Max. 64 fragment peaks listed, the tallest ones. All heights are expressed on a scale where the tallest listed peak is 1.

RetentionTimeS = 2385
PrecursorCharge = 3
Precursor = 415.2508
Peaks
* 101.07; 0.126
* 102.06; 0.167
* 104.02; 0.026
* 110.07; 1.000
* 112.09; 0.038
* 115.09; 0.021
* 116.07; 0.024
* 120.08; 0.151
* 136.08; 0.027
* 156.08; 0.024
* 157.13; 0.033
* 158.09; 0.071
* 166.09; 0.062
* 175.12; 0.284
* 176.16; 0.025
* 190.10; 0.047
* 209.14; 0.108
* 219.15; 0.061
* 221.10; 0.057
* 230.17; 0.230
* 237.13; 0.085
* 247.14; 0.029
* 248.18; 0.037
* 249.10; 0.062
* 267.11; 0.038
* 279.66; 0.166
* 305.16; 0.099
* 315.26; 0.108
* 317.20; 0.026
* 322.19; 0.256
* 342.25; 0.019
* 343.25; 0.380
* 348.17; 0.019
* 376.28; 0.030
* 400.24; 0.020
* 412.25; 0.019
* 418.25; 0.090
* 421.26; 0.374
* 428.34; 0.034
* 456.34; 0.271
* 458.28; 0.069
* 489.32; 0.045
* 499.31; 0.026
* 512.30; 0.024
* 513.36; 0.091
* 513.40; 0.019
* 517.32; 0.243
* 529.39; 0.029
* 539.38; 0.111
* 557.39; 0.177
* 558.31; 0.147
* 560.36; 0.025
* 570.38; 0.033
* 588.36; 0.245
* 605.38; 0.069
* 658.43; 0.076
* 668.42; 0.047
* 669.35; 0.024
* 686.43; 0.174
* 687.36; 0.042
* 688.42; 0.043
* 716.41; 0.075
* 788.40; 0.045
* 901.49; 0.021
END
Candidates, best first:
1) [+229.1629]-LLTEHVFR (near certain, 99%)
Formula: C55[13C]4H95N14[15N]O14; Precursor mass error: +1.5 ppm; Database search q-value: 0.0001; Source protein: Reticulon-4 receptor-like 2 (RTN4RL2, Q86UN3); Residues: 193-200; Taxon: Homo sapiens; Observed mass: 1242.731 Da; Order not fixed by the main ion series: none
Assigned peaks:
y1	175.12
y2	322.19
y3	421.26
y4	558.31
y4^2+	279.66
y5	687.36
y6	788.40
y7	901.49
b1	343.25
b2	456.34
b3	557.39
b4	686.43
b5^2+	412.25
y1-NH3	158.09
y2-NH3	305.16
y5-H2O	669.35
b3-H2O	539.38
b4-H2O	668.42
a1	315.26
a2	428.34
a3	529.39
a4	658.43
internal HV-CO	209.14
internal VF-CO	219.15
internal HV	237.13
internal VF	247.14
internal EH-H2O	249.10
internal EH	267.11
imm. E	102.06
imm. H	110.07
imm. R-NH3	112.09
imm. F	120.08
cleaved tag	230.17

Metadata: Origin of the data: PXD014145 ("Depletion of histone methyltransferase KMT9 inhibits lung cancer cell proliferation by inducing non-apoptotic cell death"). Sample from Homo sapiens. Cells lysed in RapiGest/HEPES, reduced (DTT), alkylated (iodoacetamide), two-step trypsin digestion, iST desalting, TMT-10plex labelling, high-pH reversed-phase fractionation; nanoLC C18 on Q Exactive Plus, DDA top-10. Recorded for this sample: strain: A549; material: cells; time: 3 days after transfection; medium: DMEM with 10% fetal calf serum; mixed conditions: siControl and siKMT9alpha knock-down, 4 replicates each. Proteins were proteolysed with trypsin. Fragment ions were generated by HCD.